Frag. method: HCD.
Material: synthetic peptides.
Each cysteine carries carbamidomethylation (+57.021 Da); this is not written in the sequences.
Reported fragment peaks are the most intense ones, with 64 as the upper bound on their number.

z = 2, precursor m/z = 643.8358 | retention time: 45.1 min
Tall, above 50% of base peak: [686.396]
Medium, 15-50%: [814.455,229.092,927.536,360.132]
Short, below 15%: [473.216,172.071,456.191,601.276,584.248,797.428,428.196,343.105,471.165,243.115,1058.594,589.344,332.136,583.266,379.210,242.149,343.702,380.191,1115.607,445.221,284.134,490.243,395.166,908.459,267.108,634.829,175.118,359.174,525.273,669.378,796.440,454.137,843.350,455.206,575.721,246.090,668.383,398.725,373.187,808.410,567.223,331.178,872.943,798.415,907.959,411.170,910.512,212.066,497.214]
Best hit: NGGMLQPPLGFR, 99%
Modified residues: none; Calculated mass: 1285.6601 Da; Intensity explained: 85%
Peak annotations:
- y1, 175.118
- y3, 379.210
- y5, 589.344
- y6, 686.396
- y6(2+), 343.702
- y7, 814.455
- y8, 927.536
- y10, 1115.607
- b2, 172.071
- b3, 229.092
- b4, 360.132
- b5, 473.216
- b6, 601.276
- b9, 908.459
- y7-NH3, 797.428
- y8-NH3, 910.512
- b3-NH3, 212.066
- b4-NH3, 343.105
- b5-H2O, 455.206
- b5-NH3, 456.191
- b6-H2O, 583.266
- b6-NH3, 584.248
- a4, 332.136
- a5, 445.221
- prec-H2O(2+), 634.829
- internal LQ, 242.149
- internal GGM, 246.090
- internal GGML, 359.174
- internal MLQ, 373.187